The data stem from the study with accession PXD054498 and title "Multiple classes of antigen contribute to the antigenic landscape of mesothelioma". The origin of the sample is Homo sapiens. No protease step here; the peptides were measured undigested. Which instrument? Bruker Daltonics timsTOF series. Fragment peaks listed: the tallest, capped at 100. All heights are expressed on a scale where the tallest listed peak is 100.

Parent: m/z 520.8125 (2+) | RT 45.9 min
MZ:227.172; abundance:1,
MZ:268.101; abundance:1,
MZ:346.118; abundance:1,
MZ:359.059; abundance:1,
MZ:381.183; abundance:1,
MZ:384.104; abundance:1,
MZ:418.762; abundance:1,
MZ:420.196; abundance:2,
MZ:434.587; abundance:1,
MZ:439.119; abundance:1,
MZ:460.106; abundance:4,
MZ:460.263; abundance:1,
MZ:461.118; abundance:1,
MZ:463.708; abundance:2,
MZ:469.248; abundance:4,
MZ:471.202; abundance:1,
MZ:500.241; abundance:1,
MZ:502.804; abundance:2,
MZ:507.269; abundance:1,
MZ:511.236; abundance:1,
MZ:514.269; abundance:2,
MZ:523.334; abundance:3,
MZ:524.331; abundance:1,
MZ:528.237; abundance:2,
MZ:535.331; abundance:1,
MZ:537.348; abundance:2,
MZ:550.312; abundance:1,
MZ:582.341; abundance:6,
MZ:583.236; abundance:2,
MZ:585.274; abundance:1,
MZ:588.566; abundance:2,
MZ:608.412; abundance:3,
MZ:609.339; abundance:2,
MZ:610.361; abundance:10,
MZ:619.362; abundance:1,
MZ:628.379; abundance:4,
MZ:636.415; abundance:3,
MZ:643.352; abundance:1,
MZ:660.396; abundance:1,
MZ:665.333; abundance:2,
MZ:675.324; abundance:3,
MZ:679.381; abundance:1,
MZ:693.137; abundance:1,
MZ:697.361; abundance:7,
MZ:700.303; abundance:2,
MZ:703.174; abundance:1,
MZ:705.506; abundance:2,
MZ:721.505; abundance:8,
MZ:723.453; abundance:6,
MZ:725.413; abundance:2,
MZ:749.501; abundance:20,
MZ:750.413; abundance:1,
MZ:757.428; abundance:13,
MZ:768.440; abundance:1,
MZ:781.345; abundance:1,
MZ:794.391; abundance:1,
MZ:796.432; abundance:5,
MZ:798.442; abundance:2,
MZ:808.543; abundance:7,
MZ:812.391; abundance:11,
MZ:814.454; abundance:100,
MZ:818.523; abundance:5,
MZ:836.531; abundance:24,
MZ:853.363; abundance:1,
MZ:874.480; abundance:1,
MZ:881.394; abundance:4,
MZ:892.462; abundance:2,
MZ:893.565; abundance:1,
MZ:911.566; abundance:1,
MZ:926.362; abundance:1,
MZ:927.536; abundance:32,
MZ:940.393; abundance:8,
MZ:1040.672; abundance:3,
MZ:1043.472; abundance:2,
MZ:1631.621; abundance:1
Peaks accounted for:
y6	757.428
y7	814.454
y8	927.536
b2	227.172
b5	537.348
b6	636.415
b7	749.501
b8	836.531
y5-NH3	643.352
y7-H2O	796.432
b8-H2O	818.523
a6	608.412
a7	721.505
a8	808.543
Candidates:
1. LLGPRVLSW, probability 0.99
Mods: none
Theoretical neutral mass: 1039.6179 Da
Precursor error: -7.1 ppm
Share of listed intensity explained: 62%
Backbone bonds with an ion: 7 of 8
Protein match: Small ribosomal subunit protein uS3m (MRPS24, Q96EL2)
Protein's organism: Homo sapiens
Precursor neutral mass: 1039.610 Da